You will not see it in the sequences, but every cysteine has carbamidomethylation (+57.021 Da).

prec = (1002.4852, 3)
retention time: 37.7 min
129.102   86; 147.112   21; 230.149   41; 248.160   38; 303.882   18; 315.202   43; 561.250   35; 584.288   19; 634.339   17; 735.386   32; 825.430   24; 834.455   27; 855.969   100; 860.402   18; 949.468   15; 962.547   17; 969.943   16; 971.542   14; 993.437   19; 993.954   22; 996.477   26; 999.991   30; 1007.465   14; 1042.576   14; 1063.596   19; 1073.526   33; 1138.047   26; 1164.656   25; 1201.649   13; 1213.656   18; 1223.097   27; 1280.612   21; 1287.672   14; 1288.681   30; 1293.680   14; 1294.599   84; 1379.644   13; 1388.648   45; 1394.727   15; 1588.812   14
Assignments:
ion	m/z
y1 +K	147.112
y2 +T	248.160
y6	634.339
y7 +T	735.386
y8 +V	834.455
y9 +K	962.547
y10 +T	1063.596
y12 +ET	1293.680
y13 +T	1394.727
y19++	949.468
y20++ +T	999.991
y21++ +F	1073.526
y22++ +E	1138.047
y24++ +GL	1223.097
y25++ +N(+0.98)	1280.612
y27++ +SE	1388.648
b2 +TK	230.149
b5 +SEN(+0.98)	561.250
b8 +GLE	860.402
b9 +F	1007.465
b27++	1379.644
y1-H2O	129.102
parent-H2O+++	996.477
First choice: TKSEN(+0.98)GLEFTSSGSANTETTKVTGSLETK (confidence 98%)
Formula: C124H205N33O53
Calculated monoisotopic mass: 3004.4360 Da
Precursor mass error: -0.8 ppm
Bonds covered: 16 of 28
From protein: Non-selective voltage-gated ion channel VDAC1 (VDAC1, P21796)
Location: 33-61
Precursor neutral mass: 3004.434 Da
Stretches of unproven order: T1-K2, S3-E4, G6-L7, S11-N16, E18-T19, G24-E27

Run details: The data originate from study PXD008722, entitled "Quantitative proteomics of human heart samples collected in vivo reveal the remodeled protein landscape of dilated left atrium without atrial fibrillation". Sample organism: Homo sapiens. Recorded for this sample: material: right atrium biopsy; clinical group: mitral valve regurgitation; fraction: 12. Cleaved with trypsin. Spectra were acquired by HCD fragmentation; the instrument was Q Exactive.